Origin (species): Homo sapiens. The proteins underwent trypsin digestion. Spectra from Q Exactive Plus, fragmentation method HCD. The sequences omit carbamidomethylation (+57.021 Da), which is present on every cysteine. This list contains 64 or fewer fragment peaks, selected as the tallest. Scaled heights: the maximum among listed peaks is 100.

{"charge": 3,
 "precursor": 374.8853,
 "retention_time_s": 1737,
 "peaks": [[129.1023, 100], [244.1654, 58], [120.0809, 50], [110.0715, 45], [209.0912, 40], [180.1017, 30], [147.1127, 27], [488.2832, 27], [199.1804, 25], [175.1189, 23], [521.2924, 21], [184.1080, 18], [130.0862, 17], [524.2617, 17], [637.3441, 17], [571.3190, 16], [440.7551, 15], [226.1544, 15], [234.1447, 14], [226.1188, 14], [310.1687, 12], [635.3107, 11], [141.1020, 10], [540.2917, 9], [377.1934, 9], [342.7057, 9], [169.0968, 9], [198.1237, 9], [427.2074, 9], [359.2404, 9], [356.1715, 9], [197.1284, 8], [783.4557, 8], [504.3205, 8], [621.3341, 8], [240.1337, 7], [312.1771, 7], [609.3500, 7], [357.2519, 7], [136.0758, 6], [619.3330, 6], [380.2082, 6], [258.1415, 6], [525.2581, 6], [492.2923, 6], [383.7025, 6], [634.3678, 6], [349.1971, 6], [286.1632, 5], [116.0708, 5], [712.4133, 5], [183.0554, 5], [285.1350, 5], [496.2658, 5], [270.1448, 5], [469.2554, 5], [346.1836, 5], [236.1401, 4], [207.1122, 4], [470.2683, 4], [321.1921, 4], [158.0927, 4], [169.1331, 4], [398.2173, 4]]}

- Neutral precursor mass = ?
  1121.634 Da, which is the difference m/z − 1.00728 multiplied by 3.

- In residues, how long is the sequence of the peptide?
  10 residues long.

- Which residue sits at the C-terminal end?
  Lysine, written K.

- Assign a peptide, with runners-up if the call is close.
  {"NKPAAHFLPK": "99%"}

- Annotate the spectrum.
  - y1, 147.1127
- y2, 244.1654
- y3, 357.2519
- y4, 504.3205
- y5(2+), 321.1921
- y6, 712.4133
- y7, 783.4557
- y8(2+), 440.7551
- b6, 619.3330
- b6(2+), 310.1687
- b7(2+), 383.7025
- y1-H2O, 129.1023
- y1-NH3, 130.0862
- y2-H2O, 226.1544
- b2-NH3, 226.1188
- int. PAA, 240.1337
- int. AHF, 356.1715
- int. PAAH, 377.1934
- int. HFL, 398.2173
- int. AAHF, 427.2074
- int. AHFL, 469.2554
- int. PAAHF, 524.2617
- int. PAAHFL, 637.3441
- immonium H, 110.0715
- immonium F, 120.0809

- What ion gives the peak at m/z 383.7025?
  The peak at m/z 383.7025 comes from b7(2+), that is, the first 7 residues (NKPAAHF), charge 2+.